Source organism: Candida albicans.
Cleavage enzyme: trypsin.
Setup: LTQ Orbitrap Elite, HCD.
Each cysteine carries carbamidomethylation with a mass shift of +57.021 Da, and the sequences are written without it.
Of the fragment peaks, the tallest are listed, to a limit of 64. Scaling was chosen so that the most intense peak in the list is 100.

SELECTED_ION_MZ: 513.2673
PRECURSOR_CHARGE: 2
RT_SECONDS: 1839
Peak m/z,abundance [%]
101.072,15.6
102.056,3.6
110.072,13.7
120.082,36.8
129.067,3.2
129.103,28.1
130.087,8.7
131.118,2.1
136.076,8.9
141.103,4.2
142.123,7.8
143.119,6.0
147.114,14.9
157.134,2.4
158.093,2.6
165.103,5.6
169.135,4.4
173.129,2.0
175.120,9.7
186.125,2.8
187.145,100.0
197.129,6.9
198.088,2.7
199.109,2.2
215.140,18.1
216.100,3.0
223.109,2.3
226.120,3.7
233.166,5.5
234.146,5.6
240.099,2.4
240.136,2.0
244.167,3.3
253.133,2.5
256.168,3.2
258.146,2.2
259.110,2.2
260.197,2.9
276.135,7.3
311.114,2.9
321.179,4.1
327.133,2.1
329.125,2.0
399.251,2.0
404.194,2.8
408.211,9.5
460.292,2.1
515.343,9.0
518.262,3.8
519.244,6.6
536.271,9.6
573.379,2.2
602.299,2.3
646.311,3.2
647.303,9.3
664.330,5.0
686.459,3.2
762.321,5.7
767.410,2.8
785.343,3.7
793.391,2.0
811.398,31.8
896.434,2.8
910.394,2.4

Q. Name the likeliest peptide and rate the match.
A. TIFQQSSSK, 99%

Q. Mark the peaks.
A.
101.07  imm Q
120.08  imm F
129.10  y1-H2O
130.09  y1-NH3
147.11  y1
187.15  a2
197.13  b2-H2O
198.09  int(QS-H2O)
215.14  b2
216.10  int(QS)
234.15  y2
276.14  int(FQ)
321.18  y3
404.19  int(FQQ)
408.21  y4
518.26  y5-H2O
519.24  y5-NH3
536.27  y5
647.30  y6-NH3
664.33  y6
793.39  y7-H2O
811.40  y7